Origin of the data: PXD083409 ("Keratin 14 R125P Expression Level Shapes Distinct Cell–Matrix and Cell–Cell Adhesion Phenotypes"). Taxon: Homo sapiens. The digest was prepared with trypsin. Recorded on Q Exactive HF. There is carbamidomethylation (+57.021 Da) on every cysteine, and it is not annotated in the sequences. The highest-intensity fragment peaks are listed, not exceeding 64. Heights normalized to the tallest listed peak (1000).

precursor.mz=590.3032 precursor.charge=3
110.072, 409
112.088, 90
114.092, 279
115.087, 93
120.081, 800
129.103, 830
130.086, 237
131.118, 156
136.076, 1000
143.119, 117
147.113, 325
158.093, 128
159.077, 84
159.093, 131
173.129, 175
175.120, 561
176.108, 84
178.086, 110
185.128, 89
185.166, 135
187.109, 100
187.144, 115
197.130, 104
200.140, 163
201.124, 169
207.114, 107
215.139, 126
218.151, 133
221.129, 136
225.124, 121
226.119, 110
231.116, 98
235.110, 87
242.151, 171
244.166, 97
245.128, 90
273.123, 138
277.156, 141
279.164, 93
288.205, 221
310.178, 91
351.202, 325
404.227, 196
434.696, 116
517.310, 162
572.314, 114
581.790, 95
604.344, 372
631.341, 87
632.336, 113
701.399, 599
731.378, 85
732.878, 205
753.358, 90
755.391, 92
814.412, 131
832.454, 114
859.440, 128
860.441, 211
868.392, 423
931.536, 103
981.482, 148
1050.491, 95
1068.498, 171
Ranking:
  (+42.01)-VYYREDLSPSITQR, 85%
Modifications: acetylation on the N-terminus | Molecular formula: C78H121N21O26 | Precursor error: +4.9 ppm | Bonds covered: 10 of 13 | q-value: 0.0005 | Species: Homo sapiens
Fragment assignments:
136.076  imm. Y
701.399  y6+
175.120  y1+
868.392  b6+
604.344  y5+
351.202  y6++
114.092  a1+
732.878  y12++
404.227  y3+
173.129  int LS-CO
1068.498  b8+
201.124  int LS
517.310  y4+
981.482  b7+
277.156  a2+
814.412  y13++
158.093  y1-NH3+
215.139  int IT
434.696  b6++
187.144  int IT-CO
197.130  int IT-H2O
1050.491  b8-H2O+
753.358  b5+
112.088  imm. R-NH3